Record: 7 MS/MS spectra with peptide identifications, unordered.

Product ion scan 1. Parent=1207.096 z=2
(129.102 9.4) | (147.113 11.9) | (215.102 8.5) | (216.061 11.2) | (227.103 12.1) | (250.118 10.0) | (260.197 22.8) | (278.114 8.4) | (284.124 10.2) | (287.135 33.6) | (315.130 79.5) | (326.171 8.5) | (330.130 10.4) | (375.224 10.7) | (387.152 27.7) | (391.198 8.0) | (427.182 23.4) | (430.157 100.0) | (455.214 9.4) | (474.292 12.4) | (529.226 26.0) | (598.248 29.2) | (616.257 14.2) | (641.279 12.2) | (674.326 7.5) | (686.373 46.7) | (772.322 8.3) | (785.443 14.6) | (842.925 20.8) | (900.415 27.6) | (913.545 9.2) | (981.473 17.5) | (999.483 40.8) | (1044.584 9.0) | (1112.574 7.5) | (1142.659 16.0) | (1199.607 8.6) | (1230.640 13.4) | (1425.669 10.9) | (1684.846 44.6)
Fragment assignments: 129.102 = y1-H2O, 147.113 = y1, 215.102 = int. DV, 216.061 = b2, 227.103 = int. PE, 260.197 = y2, 287.135 = a3, 315.130 = b3, 326.171 = int. PEV, 330.130 = int. DVD, 375.224 = y3, 427.182 = int. PDVD, 430.157 = b4, 455.214 = int. PEVE, 474.292 = y4, 529.226 = b5, 598.248 = b6-H2O, 616.257 = b6, 641.279 = int. PEVEGE, 686.373 = y6, 785.443 = y7, 842.925 = y15^2, 1044.584 = y9, 1230.640 = y11, 1684.846 = y15
Peptide: [+43.0058]-GDVDVSLPEVEGEMKVPDVDIK (99%)

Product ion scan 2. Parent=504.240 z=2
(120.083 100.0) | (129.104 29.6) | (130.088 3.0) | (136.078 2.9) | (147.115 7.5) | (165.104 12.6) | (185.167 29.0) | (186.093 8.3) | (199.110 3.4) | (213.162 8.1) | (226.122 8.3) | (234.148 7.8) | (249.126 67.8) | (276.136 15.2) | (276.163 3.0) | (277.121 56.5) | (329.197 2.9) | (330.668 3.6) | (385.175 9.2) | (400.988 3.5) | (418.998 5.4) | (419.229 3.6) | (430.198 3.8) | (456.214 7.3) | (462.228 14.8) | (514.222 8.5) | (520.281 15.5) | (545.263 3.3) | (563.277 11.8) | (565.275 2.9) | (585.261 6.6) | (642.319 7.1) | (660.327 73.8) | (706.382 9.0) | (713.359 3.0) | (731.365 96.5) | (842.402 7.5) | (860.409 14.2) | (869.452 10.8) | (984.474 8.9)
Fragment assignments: 120.083 = imm(F), 129.104 = y1-H2O, 130.088 = y1-NH3, 147.115 = y1, 199.110 = int. PT, 249.126 = a2, 276.163 = y2, 277.121 = b2, 330.668 = y6^2, 385.175 = int. PTGE, 462.228 = y4, 514.222 = int. PTGEE, 545.263 = y5-H2O, 563.277 = y5, 642.319 = y6-H2O, 660.327 = y6, 713.359 = y7-H2O, 731.365 = y7, 842.402 = y8-H2O, 860.409 = y8
Peptide: FQ[+0.9840]APTGEEK (99%)

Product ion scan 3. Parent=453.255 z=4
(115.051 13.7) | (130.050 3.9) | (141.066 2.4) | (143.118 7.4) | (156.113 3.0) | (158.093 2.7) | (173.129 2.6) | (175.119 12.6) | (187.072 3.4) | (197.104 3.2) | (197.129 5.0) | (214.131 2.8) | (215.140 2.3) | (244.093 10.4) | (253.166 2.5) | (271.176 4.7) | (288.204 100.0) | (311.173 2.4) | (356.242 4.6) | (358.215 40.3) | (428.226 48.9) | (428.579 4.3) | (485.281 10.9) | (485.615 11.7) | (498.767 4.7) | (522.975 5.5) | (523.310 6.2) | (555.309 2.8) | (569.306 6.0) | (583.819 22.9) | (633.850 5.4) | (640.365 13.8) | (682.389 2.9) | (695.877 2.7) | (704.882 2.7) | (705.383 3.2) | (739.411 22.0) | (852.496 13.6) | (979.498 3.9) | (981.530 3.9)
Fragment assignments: 115.051 = b2, 158.093 = y1-NH3, 175.119 = y1, 187.072 = int. GE, 214.131 = int. GR, 244.093 = b3, 271.176 = y2-NH3, 288.204 = y2, 358.215 = y6^2, 428.226 = int. DGRV, 428.579 = y11^3, 485.281 = y13^3, 485.615 = y13^3 M+1, 522.975 = y14^3, 523.310 = y14^3 M+1, 633.850 = y11-NH3^2, 695.877 = b14-NH3^2
Peptide: GGELGISLRPDGRVDIR (90%)

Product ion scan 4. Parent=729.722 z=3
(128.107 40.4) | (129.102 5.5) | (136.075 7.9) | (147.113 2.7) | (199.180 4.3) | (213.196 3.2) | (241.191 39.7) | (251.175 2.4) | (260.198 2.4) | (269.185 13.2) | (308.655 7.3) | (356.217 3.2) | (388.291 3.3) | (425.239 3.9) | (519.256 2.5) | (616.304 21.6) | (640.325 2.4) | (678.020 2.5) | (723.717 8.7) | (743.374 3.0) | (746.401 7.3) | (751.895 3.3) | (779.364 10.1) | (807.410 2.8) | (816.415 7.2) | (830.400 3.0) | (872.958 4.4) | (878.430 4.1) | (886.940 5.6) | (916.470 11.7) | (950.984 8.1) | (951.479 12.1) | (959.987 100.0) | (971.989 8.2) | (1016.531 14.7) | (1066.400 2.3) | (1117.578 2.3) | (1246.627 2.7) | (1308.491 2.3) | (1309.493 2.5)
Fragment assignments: 128.107 = a1, 129.102 = y1-H2O, 147.113 = y1, 241.191 = a2, 251.175 = b2-H2O, 260.198 = y2, 269.185 = b2, 356.217 = b3, 388.291 = y3, 425.239 = b4-H2O, 640.325 = y17^3, 678.020 = y18^3, 723.717 = prec-H2O^3, 743.374 = y13-NH3^2, 746.401 = y7, 751.895 = y13^2, 807.410 = y14-H2O^2, 816.415 = y14^2, 872.958 = y15^2, 916.470 = y16^2, 950.984 = y17-H2O^2, 951.479 = y17-NH3^2, 959.987 = y17^2, 1016.531 = y18^2, 1117.578 = y10, 1246.627 = y11
Peptide: [+42.0106]-IISSIEQKEENKGGEDKLK (99%)

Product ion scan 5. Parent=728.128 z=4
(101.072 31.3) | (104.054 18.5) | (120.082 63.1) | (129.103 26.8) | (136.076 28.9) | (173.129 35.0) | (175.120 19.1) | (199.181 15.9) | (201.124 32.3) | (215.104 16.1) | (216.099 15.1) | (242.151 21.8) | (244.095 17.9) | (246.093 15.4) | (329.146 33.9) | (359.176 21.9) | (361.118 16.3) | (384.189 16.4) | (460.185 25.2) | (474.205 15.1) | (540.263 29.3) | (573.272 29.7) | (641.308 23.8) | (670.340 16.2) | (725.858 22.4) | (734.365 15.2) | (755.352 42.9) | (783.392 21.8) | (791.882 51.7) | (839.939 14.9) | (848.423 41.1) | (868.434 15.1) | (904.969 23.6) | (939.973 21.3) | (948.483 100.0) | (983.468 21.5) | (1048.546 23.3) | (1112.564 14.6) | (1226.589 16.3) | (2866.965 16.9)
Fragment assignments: 101.072 = imm(Q), 104.054 = imm(M), 120.082 = imm(F), 173.129 = int. SI-CO, 175.120 = y1, 201.124 = int. SI, 215.104 = b2, 216.099 = int. QS, 242.151 = int. IQ, 244.095 = int. DQ, 246.093 = int. NM, 329.146 = b3, 359.176 = int. NMI, 361.118 = int. DNM, 460.185 = b4, 474.205 = int. DNMI, 540.263 = y4, 573.272 = b5, 641.308 = y5, 670.340 = y11^2, 725.858 = y12-NH3^2, 734.365 = y12^2, 755.352 = y6, 791.882 = y13^2, 848.423 = y14^2, 868.434 = y7, 904.969 = y15^2, 939.973 = y16-NH3^2, 948.483 = y16^2, 983.468 = y8, 1048.546 = y18^2, 1112.564 = y19^2, 1226.589 = y10
Peptide: VDNMIIQSISLLDQLDKDINTFSMR (99%)

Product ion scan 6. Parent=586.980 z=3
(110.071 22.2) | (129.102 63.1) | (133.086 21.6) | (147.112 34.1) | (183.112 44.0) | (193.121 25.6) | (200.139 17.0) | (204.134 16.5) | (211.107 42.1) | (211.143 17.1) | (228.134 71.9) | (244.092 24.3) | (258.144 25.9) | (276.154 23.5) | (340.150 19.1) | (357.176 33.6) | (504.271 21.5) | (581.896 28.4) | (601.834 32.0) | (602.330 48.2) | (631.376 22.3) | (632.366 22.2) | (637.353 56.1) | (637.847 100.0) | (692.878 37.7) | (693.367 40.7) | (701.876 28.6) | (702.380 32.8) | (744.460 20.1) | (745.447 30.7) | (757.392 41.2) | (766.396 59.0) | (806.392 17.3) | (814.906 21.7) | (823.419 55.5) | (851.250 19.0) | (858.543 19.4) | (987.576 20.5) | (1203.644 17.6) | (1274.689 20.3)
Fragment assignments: 129.102 = y1-H2O, 147.112 = y1, 200.139 = a2, 211.107 = b2-NH3, 228.134 = b2, 244.092 = int. NE, 258.144 = y2-H2O, 276.154 = y2, 340.150 = b3-NH3, 357.176 = b3, 504.271 = y4, 602.330 = y10^2, 632.366 = y5, 637.847 = y11^2, 692.878 = y12-H2O^2, 693.367 = y12-NH3^2, 701.876 = y12^2, 702.380 = y12^2 M+1, 745.447 = y6, 757.392 = y13-H2O^2, 766.396 = y13^2, 814.906 = y14-NH3^2, 823.419 = y14^2, 858.543 = y7, 987.576 = y8, 1203.644 = y10, 1274.689 = y11
Peptide: LNEQASEEILKVEQ[+0.9840]K (90%)

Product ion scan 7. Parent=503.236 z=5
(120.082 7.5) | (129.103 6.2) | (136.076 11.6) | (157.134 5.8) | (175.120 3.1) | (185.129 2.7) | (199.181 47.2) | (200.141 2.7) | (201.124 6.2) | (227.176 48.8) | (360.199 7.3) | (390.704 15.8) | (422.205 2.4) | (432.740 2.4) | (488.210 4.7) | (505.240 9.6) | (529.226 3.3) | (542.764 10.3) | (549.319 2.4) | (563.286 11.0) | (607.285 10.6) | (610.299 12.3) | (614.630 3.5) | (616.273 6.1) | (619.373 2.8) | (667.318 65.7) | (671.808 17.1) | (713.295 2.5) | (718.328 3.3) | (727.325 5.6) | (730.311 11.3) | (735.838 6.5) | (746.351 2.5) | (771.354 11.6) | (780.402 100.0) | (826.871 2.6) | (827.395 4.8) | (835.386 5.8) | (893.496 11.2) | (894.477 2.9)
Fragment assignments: 120.082 = imm(F), 136.076 = imm(Y), 175.120 = y1, 360.199 = y3, 422.205 = b7^2, 488.210 = b4, 542.764 = y8^2, 607.285 = y9^2, 616.273 = b5, 671.808 = y10^2, 713.295 = b6-NH3, 718.328 = b17^3, 727.325 = y11-NH3^2, 730.311 = b6, 735.838 = y11^2, 771.354 = y12^2, 826.871 = y13-NH3^2, 835.386 = y13^2
Peptide: DRDTQNLQAQEEEREFYNAR (99%)

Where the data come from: Sample organism: Homo sapiens. The digestion used trypsin. Fragmentation | HCD.